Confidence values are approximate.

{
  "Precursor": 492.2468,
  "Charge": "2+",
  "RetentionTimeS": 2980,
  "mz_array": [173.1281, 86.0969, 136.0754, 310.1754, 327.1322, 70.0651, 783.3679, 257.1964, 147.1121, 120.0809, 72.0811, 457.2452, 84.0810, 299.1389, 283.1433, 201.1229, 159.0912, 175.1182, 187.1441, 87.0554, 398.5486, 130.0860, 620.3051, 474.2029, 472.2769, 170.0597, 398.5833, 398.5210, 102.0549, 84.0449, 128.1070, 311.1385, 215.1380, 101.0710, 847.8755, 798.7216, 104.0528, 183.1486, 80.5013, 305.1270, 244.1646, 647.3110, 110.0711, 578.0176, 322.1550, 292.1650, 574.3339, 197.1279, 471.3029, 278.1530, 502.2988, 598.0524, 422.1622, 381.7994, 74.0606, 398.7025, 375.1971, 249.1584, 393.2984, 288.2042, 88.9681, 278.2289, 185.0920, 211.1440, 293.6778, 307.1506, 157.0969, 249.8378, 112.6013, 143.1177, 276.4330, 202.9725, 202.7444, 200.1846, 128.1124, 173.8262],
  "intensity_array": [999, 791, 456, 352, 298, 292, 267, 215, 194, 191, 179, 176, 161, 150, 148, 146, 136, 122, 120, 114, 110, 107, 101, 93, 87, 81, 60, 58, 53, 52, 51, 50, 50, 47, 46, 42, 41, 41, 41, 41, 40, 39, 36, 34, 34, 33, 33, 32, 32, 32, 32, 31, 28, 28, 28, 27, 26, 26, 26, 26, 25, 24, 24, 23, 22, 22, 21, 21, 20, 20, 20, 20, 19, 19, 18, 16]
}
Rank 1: SIYYFYK
Chance of being right: 0.98
Also possible: none in contention
PTMs: none
Mass error: -1.0 ppm
Share of listed intensity explained: 61%
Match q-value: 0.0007
Protein: phospholipase A2 (A0A5K4FAR8)
Precursor neutral mass: 982.479 Da
Peak identities: a2 (173.13), imm(L/I) (86.10), imm(Y) (136.08), y2 (310.18), int. YY (327.13), y5 (783.37), y1 (147.11), imm(F) (120.08), y3 (457.25), imm(K-NH3) (84.08), int. YY-CO (299.14), int. YF-CO (283.14), b2 (201.12), y1-NH3 (130.09), y4 (620.31), int. YYF (474.20), int. YF (311.14), y2-H2O (292.17)

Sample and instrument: The origin of the sample is Schistosoma mansoni. Recorded for this sample: material: esophageal fragment of adult worm; time: adult, 45 days after mouse infection. enzyme=trypsin. Mass spectrometer used: Q Exactive HF.